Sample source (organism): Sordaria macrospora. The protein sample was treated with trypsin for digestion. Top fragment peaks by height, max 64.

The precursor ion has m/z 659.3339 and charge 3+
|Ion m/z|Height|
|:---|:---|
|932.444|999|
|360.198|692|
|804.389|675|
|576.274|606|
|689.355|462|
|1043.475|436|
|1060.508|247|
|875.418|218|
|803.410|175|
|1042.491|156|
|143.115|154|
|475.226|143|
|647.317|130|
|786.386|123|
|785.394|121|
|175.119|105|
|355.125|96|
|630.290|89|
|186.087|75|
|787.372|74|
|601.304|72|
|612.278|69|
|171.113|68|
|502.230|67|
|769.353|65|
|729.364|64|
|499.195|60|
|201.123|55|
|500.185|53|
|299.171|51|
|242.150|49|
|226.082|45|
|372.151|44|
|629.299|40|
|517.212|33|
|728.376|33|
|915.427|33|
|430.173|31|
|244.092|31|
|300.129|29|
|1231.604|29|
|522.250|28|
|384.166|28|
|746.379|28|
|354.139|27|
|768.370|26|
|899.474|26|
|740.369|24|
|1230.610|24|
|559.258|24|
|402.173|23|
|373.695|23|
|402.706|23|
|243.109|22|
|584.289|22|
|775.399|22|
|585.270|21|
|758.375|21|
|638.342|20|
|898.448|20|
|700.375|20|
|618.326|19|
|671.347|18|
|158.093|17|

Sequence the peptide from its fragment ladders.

The precursor at m/z 659.3339 with charge 3+ has a neutral mass of 1974.980 Da.

y ladder, read from the C-terminal end, beginning with water plus a proton (19.018):
y1 175.119: +156.101 = R
y3 360.198: +185.079 = tentatively A + N, or G + Q, order unknown
y4 475.226: +115.028 = D
y5 576.274: +101.048 = T
y6 689.355: +113.081 = L/I
y7 804.389: +115.034 = D
y8 875.418: +71.029 = A
y9 932.444: +57.026 = G
y10 1060.508: +128.064 = Q
y12 1230.610: +170.102 = tentatively A + V, or G + L/I, order unknown
The last y ion falls 745.38 short of MH+, which corresponds to a gap of unknown composition

Take a proton (1.007) as the start and read the b series from the N-terminus:
b2 243.109: +242.102 = tentatively N + Q, order unknown
b3 300.129: +57.020 = G
b ion 647.317: +347.188 = a gap of unknown composition
b ion 746.379: +99.062 = V
b ion 803.410: +57.031 = G

The complement of y 1060.508 lies 113.08 from b 803.410: L/I

These singly charged ions give only part of the sequence: [242.102]G[347.188]VGLQGADLTD[185.079]R. Each L may be isoleucine.

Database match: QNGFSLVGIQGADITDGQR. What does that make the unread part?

Gap 242.102 -> QN (242.102)
Gap 347.188 -> FSL (347.185)
Gap 185.079 -> GQ (185.080)
The whole peptide comes to 1974.976 Da, against 1974.980 measured.

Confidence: secure, 99%
Annotated peaks: y1-NH3 at 158.093, internal GI at 171.113, y1 at 175.119, internal QG at 186.087, internal SL at 201.123, b2-NH3 at 226.082, internal IQ at 242.150, b2 at 243.109, internal GAD at 244.092, internal GIQ at 299.171, b3 at 300.129, y3 at 360.198, internal QGAD at 372.151, b4-NH3 at 430.173, y4 at 475.226, b5-NH3 at 517.212, y10-NH3^2 at 522.250, y5-NH3 at 559.258, y5 at 576.274, b6-H2O at 629.299, b6-NH3 at 630.290, b6 at 647.317, y6-H2O at 671.347, y6 at 689.355, b7-H2O at 728.376, b7-NH3 at 729.364, b7 at 746.379, b8-H2O at 785.394, b8-NH3 at 786.386, y7-NH3 at 787.372, b8 at 803.410, y7 at 804.389, y8 at 875.418, b9-NH3 at 899.474, y9-NH3 at 915.427, y9 at 932.444, y10-H2O at 1042.491, y10-NH3 at 1043.475, y10 at 1060.508, y12 at 1230.610, y12 iso1 at 1231.604